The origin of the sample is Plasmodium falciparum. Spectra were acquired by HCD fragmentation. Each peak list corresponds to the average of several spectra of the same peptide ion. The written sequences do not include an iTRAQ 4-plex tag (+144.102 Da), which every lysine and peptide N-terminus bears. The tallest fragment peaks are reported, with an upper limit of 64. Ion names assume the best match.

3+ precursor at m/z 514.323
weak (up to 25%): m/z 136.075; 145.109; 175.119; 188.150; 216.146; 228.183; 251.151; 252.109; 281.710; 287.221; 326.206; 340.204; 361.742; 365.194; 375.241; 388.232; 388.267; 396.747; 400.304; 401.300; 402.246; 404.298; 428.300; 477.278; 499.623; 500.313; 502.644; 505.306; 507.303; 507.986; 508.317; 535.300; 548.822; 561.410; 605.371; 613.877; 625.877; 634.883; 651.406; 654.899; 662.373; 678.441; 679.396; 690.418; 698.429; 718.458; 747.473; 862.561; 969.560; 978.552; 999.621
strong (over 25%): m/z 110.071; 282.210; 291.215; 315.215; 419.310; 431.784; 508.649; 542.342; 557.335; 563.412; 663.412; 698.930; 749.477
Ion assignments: {"291.22": "y1 +K", "563.41": "y2 +K", "282.21": "y2^2", "678.44": "y3 +D", "749.48": "y4 +A", "375.24": "y4^2", "862.56": "y5 +L", "431.78": "y5^2", "999.62": "y6 +H", "500.31": "y6^2", "557.34": "y7^2 +N", "613.88": "y8^2 +I", "663.41": "y9^2 +V", "216.15": "b1 +A", "315.22": "b2 +V", "428.30": "b3 +I", "542.34": "b4 +N", "679.40": "b5 +H", "340.20": "b5^2", "396.75": "b6^2 +L", "978.55": "b8 +AD", "625.88": "b9^2 +K", "548.82": "y7-NH3^2", "654.90": "y9-NH3^2", "662.37": "b5-NH3", "388.23": "b6-NH3^2", "188.15": "a1", "287.22": "a2", "400.30": "a3", "651.41": "a5", "508.32": "p-H2O^3", "508.65": "p-NH3^3", "251.15": "int(HL)", "252.11": "int(NH)", "365.19": "int(INH)", "110.07": "immonium H", "145.11": "tag ion"}
What it could be: {"AVINHLADKK": "very strong"}
Molecular formula: C61[13C]9H121N18[15N]3O17
Bonds covered: 9 of 9